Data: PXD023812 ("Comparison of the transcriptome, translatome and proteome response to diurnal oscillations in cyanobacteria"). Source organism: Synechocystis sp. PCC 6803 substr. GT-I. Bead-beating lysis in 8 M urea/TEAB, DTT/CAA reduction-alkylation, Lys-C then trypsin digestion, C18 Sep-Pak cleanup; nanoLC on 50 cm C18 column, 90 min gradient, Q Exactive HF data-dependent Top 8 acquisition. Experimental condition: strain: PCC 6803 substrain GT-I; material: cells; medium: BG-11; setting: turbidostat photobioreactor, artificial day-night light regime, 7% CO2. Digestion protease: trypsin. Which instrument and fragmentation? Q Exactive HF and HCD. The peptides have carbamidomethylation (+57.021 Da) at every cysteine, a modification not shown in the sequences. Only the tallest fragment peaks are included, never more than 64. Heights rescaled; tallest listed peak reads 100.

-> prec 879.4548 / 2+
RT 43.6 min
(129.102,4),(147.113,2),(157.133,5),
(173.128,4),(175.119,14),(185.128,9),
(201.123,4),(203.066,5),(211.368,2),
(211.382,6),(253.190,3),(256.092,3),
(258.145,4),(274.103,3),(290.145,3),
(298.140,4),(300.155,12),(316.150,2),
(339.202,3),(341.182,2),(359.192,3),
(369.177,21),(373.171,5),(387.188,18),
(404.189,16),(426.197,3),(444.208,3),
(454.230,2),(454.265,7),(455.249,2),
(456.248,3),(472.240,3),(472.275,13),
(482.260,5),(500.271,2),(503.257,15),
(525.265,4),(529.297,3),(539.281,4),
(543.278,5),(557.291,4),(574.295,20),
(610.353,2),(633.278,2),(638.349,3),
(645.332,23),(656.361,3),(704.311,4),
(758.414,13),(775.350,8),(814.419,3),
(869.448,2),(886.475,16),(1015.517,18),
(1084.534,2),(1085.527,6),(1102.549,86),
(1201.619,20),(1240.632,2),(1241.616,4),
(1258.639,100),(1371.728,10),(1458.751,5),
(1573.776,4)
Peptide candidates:
- LADSIGVSEQLAAVNDR, 99%
Intensity explained: 89% | Source protein: Slr2070 protein (slr2070, P73370) | Location: 231-247 | Order not shown by the fragments: L1-A2
Identified fragments:
m/z 157.13: a2
m/z 173.13: int. SI-CO
m/z 175.12: y1
m/z 185.13: b2
m/z 201.12: int. SI
m/z 203.07: int. DS
m/z 256.09: int. ADS-H2O
m/z 258.15: int. SIG
m/z 274.10: int. ADS
m/z 290.15: y2
m/z 298.14: int. DSI-H2O
m/z 300.16: b3
m/z 316.15: int. DSI
m/z 359.19: a4
m/z 369.18: b4-H2O
m/z 373.17: int. DSIG
m/z 387.19: b4
m/z 404.19: y3
m/z 444.21: int. VSEQ
m/z 472.28: a5
m/z 482.26: b5-H2O
m/z 500.27: b5
m/z 503.26: y4
m/z 529.30: a6
m/z 539.28: b6-H2O
m/z 557.29: b6
m/z 574.30: y5
m/z 638.35: b7-H2O
m/z 645.33: y6
m/z 656.36: b7
m/z 758.41: y7
m/z 869.45: y8-NH3
m/z 886.48: y8
m/z 1015.52: y9
m/z 1084.53: y10-H2O
m/z 1085.53: y10-NH3
m/z 1102.55: y10
m/z 1201.62: y11
m/z 1240.63: y12-H2O
m/z 1241.62: y12-NH3
m/z 1258.64: y12
m/z 1371.73: y13
m/z 1458.75: y14
m/z 1573.78: y15